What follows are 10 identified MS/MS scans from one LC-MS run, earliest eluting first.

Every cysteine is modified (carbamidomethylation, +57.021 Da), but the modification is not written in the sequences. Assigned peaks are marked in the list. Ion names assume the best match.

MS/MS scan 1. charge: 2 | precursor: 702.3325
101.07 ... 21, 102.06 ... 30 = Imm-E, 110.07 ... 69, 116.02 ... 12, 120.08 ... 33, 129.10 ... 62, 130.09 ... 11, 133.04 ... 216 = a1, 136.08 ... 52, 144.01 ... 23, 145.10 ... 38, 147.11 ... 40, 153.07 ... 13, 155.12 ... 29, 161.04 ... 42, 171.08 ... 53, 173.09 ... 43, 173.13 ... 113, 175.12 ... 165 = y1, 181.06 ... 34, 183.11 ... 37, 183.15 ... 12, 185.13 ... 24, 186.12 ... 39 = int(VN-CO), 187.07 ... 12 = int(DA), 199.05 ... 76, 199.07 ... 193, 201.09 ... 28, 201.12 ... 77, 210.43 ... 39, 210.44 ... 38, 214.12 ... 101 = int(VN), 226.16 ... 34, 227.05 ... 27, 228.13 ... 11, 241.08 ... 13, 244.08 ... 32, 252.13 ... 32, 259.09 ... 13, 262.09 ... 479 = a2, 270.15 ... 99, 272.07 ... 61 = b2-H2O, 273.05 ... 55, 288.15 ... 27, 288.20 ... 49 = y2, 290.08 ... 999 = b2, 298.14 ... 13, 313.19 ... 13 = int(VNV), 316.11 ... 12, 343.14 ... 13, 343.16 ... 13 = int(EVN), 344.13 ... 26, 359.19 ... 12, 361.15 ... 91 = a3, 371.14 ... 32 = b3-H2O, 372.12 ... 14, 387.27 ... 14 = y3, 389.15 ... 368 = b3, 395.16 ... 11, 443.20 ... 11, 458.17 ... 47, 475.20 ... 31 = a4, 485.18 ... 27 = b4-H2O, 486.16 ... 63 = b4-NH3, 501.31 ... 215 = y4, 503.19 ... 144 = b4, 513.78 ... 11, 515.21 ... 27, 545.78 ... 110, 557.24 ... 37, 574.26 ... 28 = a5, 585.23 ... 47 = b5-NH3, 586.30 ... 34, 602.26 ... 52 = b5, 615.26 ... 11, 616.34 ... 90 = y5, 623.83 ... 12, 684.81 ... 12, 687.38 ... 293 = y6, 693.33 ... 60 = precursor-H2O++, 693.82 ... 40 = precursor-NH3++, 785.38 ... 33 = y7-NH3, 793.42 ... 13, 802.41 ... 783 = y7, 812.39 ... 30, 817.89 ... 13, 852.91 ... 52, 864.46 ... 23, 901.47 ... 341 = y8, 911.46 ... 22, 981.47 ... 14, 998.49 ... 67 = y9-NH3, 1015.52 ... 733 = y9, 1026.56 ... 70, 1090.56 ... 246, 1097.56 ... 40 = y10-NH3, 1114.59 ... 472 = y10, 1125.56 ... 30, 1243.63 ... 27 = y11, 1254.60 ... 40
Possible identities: {"CEVNVDAN(deam)NVIR": "very high"}

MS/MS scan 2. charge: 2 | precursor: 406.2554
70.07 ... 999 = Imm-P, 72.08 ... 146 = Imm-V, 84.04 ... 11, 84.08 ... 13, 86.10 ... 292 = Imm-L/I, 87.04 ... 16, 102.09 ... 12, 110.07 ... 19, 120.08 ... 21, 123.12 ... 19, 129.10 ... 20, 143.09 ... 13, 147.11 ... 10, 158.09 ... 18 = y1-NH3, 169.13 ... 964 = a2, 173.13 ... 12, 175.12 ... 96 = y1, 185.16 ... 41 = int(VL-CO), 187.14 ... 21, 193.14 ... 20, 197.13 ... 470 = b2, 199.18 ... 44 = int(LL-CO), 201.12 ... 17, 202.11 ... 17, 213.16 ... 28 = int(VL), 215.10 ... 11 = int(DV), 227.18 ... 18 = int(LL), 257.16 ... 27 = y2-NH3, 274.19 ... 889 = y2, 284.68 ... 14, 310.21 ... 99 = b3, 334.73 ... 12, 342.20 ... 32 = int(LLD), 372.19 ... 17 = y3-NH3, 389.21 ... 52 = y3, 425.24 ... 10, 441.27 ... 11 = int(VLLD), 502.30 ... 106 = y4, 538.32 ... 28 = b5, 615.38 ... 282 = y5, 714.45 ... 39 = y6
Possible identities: {"PVLLDVR": "very high"}

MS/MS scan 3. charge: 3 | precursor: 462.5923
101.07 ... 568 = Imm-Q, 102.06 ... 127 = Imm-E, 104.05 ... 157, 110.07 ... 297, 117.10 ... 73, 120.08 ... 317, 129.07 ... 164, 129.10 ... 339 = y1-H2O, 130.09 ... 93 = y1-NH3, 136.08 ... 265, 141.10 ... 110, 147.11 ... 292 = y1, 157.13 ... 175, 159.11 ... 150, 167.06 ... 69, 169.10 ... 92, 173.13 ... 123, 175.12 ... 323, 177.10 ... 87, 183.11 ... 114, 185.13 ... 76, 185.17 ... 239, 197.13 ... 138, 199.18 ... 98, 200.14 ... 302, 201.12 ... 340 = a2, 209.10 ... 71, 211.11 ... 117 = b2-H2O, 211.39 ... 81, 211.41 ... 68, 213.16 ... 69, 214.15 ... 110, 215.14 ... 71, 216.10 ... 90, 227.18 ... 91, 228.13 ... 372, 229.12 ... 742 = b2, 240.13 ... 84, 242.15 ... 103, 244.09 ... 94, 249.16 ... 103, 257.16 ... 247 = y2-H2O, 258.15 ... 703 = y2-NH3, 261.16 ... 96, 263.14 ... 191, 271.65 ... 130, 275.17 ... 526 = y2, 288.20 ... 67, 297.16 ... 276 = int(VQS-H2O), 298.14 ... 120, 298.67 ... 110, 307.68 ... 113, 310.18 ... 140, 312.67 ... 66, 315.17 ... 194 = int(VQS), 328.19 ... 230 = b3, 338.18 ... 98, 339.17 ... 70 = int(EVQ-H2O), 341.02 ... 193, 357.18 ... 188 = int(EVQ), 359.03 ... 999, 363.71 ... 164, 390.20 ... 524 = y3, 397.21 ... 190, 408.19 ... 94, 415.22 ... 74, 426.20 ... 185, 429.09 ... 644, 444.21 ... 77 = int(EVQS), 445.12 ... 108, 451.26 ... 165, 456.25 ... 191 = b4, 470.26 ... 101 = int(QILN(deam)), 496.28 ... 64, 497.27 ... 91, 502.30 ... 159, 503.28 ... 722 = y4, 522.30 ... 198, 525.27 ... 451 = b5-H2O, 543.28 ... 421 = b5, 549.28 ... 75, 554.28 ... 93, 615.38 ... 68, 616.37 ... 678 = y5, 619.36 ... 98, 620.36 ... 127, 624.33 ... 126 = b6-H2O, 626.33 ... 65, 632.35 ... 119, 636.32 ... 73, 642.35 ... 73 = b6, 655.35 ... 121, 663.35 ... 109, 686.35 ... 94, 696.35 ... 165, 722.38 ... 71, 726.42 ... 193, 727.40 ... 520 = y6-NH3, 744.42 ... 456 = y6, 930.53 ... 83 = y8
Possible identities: {"VEVQSVQILN(deam)QK": "very high"}

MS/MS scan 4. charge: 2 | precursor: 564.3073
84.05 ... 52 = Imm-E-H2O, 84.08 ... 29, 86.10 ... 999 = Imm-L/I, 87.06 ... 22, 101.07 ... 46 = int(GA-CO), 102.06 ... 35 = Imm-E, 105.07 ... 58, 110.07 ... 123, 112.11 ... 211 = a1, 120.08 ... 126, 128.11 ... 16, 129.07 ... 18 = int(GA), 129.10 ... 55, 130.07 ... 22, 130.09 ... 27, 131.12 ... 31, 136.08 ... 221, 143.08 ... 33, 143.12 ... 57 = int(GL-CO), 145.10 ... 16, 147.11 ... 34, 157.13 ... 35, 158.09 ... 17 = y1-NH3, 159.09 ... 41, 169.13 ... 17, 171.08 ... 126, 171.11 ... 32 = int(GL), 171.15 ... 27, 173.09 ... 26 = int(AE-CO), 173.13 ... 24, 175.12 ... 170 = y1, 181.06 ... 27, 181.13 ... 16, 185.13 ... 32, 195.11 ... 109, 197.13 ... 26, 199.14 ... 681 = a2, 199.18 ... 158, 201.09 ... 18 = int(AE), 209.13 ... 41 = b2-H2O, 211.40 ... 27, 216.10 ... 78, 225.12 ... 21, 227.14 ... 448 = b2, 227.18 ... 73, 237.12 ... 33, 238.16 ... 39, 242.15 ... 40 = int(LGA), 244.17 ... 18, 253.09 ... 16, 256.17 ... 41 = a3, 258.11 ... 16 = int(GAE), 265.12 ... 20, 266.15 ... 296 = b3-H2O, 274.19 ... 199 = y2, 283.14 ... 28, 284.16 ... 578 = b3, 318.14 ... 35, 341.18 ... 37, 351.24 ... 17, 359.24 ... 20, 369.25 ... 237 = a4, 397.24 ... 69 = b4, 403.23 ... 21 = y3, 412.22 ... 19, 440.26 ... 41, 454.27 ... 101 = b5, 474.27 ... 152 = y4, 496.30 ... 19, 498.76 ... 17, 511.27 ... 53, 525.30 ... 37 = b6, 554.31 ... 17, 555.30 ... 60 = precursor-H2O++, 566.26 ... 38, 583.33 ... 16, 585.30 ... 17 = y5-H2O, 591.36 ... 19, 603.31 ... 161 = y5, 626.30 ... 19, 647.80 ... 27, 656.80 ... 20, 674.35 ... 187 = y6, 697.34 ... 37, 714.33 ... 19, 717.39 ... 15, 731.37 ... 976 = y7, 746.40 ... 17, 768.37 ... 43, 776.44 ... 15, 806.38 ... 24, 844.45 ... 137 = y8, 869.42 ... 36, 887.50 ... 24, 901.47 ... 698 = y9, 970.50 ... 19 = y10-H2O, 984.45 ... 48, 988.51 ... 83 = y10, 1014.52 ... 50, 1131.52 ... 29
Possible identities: {"(+26)-ISGLGAEAEVR": "high"}

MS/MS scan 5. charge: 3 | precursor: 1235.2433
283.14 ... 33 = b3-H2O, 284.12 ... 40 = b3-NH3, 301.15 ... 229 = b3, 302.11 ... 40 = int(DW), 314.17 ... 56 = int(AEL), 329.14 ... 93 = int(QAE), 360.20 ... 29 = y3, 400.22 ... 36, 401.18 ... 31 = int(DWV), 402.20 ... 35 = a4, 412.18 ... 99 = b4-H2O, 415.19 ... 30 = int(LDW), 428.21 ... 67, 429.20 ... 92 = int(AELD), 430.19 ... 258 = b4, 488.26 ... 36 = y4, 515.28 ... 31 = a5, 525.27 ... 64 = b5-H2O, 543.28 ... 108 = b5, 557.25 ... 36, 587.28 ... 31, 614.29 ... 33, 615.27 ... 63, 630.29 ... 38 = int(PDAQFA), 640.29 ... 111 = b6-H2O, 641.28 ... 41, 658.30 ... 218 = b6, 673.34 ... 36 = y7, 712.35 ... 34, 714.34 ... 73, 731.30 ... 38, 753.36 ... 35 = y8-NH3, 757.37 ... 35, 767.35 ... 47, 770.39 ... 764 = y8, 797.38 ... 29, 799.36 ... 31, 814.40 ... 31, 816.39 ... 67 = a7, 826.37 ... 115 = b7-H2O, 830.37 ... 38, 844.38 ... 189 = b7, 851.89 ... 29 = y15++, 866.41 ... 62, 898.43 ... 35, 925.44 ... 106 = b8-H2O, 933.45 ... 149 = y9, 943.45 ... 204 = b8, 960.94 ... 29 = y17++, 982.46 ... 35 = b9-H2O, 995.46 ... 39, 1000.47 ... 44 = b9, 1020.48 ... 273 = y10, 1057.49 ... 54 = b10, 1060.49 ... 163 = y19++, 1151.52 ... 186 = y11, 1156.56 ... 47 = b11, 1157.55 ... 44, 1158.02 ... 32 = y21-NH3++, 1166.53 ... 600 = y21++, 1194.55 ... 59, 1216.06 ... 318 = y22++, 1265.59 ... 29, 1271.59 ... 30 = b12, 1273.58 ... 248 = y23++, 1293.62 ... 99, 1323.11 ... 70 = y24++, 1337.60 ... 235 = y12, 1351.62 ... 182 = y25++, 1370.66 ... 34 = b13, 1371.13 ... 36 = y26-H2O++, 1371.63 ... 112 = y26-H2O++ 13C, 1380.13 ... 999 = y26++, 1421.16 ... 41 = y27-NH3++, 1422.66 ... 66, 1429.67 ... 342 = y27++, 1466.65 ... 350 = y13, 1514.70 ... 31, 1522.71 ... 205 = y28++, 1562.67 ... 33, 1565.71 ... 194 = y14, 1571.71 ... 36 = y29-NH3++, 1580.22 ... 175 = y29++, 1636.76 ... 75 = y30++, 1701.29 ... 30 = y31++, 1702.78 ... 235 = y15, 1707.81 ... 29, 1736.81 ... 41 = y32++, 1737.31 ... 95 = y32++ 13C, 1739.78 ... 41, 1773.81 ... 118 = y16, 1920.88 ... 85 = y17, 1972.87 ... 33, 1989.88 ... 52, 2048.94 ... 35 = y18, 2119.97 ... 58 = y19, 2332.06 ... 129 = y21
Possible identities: {"TQAELDWVGGVDVPDAQFAHVEWMSYPGGAQNAR as its M+2 isotope": "very high"}

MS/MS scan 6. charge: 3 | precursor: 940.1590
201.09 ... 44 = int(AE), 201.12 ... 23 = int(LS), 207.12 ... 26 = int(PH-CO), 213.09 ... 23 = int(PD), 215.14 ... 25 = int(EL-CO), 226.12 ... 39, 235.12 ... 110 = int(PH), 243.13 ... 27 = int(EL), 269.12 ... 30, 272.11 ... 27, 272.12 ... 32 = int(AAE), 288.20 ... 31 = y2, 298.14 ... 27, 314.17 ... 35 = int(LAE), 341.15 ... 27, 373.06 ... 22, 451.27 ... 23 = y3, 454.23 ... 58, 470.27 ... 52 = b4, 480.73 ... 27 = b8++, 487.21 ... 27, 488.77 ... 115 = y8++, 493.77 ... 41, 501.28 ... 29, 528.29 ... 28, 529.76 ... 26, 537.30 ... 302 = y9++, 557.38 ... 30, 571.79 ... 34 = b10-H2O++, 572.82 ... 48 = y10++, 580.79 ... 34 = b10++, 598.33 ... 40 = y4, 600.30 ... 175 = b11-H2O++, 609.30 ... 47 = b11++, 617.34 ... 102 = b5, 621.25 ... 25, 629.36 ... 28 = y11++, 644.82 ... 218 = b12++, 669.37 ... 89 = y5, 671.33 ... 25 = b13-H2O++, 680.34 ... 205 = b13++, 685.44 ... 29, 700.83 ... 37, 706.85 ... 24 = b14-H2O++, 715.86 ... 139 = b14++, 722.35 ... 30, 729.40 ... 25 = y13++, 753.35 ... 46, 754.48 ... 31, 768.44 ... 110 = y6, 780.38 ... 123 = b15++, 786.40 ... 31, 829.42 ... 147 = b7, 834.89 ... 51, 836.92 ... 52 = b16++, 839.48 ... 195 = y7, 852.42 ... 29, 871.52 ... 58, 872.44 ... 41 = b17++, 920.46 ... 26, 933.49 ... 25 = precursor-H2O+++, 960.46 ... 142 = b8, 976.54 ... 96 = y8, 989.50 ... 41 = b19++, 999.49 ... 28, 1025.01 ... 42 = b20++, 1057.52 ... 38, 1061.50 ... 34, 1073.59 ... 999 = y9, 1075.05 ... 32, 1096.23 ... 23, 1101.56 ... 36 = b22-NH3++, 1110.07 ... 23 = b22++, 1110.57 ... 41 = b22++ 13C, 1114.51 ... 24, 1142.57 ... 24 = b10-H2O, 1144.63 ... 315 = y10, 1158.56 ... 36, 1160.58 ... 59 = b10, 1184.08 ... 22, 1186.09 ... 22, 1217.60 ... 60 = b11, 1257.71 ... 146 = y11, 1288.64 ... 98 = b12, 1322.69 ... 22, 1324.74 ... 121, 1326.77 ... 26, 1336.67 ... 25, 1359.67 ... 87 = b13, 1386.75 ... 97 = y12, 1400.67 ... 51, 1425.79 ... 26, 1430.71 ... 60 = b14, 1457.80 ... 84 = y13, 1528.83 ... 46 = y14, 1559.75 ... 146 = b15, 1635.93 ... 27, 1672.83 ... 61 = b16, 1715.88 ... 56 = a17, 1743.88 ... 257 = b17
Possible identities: {"RLAEFPDMLSGAAAELAPHAVAFYLR as its M+2 isotope": "very high"}

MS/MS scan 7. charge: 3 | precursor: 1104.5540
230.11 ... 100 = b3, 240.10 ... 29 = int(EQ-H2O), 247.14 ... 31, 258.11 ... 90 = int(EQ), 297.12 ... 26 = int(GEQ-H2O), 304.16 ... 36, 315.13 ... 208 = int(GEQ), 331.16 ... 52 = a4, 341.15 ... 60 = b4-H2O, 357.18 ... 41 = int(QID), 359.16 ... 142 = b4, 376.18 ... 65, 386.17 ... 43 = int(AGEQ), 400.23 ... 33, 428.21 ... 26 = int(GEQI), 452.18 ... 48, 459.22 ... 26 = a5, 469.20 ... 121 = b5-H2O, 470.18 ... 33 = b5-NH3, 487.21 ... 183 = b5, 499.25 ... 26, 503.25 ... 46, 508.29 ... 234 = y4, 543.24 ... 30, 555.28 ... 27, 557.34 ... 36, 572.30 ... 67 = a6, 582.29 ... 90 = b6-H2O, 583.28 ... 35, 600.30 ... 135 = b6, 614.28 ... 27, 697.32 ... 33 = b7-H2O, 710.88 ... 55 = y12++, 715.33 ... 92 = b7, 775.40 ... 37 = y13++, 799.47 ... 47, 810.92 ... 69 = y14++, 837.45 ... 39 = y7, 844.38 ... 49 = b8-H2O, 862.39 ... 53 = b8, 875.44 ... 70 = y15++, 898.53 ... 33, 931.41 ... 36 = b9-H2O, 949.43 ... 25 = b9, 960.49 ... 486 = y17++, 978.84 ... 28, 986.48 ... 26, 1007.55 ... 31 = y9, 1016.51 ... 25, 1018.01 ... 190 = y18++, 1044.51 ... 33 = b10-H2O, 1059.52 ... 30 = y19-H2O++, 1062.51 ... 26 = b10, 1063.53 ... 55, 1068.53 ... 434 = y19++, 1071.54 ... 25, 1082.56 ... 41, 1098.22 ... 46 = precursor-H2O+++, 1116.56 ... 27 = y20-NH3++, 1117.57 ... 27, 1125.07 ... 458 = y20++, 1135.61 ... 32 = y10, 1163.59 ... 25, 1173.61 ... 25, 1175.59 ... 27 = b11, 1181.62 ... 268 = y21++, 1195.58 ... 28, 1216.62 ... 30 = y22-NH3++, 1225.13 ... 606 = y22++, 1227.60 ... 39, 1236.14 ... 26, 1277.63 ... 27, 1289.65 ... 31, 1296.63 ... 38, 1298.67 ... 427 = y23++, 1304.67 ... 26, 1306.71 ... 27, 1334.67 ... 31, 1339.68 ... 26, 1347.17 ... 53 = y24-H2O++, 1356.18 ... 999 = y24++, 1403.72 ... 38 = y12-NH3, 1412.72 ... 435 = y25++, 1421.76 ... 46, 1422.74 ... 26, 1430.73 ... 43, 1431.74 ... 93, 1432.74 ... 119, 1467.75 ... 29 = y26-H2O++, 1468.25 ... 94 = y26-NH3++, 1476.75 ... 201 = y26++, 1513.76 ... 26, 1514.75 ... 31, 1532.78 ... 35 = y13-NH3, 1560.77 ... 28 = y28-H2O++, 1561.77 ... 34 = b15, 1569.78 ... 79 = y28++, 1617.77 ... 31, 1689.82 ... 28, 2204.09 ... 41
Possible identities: {"TAGEQIDFSLLTDGLEAEREQGITIDVAYR as its M+1 isotope": "very high"}

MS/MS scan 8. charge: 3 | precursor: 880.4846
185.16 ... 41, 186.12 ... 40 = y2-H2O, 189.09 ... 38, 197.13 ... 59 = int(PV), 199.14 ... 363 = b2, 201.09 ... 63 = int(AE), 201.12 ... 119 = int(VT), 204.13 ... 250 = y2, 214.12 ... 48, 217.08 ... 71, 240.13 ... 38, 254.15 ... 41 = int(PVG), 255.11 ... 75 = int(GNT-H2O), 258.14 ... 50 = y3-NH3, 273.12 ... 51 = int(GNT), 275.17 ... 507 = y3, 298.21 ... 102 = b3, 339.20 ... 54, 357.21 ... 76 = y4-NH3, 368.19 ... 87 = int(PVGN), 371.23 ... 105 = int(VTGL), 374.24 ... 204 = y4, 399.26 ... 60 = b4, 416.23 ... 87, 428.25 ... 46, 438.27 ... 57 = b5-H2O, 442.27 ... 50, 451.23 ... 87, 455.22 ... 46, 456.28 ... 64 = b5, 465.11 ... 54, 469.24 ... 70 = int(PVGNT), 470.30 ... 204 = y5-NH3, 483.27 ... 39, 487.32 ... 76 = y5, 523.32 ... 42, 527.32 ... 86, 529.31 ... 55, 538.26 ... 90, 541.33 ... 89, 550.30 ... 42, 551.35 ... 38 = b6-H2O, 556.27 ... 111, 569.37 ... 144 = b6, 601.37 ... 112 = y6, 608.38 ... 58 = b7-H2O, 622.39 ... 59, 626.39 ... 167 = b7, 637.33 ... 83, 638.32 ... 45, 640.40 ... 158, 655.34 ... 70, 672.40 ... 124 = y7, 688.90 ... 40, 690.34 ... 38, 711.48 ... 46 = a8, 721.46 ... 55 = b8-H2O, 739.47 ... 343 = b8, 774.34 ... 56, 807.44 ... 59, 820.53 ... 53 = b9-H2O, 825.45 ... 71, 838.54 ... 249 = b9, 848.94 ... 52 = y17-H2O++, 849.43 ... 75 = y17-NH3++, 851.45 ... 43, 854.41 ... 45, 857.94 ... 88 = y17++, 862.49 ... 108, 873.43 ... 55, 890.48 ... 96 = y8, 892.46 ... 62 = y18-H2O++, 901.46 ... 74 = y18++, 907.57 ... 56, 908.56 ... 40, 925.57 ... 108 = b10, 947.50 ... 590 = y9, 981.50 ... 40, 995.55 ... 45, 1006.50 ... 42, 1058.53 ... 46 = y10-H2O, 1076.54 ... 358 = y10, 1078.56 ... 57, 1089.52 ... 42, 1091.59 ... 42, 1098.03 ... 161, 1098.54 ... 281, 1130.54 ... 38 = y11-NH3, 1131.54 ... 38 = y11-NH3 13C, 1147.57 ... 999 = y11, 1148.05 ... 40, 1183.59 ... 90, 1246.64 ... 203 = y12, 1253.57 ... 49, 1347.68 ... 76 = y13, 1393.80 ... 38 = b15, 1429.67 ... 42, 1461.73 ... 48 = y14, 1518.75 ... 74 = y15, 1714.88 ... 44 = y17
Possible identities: {"VVVTGLGLVSPVGNTVAEGW(diox)ANLVAGK": "high"}

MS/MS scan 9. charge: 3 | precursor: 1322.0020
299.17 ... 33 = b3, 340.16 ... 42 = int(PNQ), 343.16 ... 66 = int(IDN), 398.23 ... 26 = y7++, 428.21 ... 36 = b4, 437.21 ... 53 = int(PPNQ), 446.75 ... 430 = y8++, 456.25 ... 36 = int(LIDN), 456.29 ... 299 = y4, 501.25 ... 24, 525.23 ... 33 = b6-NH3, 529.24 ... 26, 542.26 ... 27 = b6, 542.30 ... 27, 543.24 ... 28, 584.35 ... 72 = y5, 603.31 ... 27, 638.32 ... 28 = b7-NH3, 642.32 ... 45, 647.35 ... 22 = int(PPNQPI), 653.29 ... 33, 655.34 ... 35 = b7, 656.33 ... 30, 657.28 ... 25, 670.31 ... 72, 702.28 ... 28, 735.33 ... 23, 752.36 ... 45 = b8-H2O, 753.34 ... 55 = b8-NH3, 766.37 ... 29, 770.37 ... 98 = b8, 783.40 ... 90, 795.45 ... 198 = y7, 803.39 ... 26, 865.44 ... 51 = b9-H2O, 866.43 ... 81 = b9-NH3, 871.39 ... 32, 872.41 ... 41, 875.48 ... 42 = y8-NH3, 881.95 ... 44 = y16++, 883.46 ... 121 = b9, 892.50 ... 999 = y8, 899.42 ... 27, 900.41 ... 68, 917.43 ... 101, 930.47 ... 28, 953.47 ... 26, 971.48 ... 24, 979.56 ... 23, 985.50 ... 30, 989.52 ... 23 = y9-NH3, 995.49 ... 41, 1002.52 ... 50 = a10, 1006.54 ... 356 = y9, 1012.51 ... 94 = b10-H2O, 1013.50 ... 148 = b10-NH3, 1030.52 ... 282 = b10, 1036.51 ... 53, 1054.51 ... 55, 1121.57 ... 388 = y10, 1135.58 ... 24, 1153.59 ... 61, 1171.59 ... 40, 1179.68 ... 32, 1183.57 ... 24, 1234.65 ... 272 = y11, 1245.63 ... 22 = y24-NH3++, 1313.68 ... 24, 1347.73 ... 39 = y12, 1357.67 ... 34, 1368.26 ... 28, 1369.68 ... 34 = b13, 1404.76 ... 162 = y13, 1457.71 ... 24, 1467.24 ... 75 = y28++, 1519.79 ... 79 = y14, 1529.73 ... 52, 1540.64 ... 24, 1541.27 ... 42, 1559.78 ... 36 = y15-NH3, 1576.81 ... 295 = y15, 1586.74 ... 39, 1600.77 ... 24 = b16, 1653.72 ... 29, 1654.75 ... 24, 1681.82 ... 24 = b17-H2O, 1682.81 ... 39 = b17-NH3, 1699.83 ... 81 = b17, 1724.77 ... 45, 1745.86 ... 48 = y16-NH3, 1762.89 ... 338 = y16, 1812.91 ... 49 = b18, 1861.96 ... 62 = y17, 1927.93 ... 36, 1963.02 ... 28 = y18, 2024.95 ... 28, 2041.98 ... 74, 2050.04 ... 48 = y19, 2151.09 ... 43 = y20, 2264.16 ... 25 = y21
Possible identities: {"INAEGGLDLFPNQSSGVLTSTVWGDGLIDNPPNQPIAR as its M+1 isotope": "very high"}

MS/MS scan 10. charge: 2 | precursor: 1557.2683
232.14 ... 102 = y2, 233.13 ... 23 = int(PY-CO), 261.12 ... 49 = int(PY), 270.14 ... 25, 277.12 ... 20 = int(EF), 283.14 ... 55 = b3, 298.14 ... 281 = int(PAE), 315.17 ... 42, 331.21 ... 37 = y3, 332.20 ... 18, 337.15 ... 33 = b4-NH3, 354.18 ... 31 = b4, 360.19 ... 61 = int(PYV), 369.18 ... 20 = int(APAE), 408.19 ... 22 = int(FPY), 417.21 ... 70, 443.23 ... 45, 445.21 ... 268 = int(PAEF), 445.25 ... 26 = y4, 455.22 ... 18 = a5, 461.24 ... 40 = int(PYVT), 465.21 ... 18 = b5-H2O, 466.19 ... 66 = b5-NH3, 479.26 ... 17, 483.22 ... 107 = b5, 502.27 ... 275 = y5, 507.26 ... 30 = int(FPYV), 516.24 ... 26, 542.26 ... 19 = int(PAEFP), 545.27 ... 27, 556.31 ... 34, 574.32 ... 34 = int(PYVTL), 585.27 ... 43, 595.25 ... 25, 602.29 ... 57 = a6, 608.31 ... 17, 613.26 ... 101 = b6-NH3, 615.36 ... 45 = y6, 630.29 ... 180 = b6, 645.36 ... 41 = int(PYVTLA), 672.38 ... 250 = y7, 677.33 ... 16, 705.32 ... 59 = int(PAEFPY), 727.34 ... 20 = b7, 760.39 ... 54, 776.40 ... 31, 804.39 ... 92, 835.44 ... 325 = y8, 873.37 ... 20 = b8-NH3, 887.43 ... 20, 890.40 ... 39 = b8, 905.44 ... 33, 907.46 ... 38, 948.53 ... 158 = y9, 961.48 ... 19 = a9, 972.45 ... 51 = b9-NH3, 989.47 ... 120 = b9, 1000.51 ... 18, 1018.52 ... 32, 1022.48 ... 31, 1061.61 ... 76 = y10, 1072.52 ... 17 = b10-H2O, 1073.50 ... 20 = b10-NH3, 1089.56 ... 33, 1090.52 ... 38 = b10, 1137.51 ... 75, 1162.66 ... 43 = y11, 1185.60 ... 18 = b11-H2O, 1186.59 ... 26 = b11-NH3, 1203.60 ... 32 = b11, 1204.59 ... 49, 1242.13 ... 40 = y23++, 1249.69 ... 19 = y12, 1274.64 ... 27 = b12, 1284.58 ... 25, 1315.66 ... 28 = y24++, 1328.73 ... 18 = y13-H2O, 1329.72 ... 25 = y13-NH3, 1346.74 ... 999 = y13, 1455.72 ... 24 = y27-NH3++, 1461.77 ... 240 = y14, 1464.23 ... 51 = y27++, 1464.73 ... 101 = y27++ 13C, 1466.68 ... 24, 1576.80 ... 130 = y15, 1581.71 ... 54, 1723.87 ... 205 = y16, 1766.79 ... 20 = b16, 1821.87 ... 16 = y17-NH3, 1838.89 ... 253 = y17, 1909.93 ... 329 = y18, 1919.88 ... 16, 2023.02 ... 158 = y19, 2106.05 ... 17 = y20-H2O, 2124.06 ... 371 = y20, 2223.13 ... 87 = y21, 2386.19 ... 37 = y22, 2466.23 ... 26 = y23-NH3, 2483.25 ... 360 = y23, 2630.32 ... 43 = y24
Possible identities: {"NAPAEFPYVTLADFDDPSTLIYGIGNVGR as its M+1 isotope": "very high"}

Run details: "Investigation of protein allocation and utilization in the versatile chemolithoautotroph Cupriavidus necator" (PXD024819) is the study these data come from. The sample material stems from Cupriavidus necator H16. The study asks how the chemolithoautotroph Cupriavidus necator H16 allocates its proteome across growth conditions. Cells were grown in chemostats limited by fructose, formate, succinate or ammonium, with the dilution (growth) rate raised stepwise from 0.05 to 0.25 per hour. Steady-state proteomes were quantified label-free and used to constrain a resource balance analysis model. Experimental condition: strain: H16 (DSM 428); genome: GCA_000009285.2; material: whole cells; setting: chemostat steady state; medium: minimal medium, ammonium limitation (fructose carbon source); dilution rate: 0.20 per hour. Proteolytic enzyme: trypsin. Spectra were acquired by HCD fragmentation; the instrument was Q Exactive HF.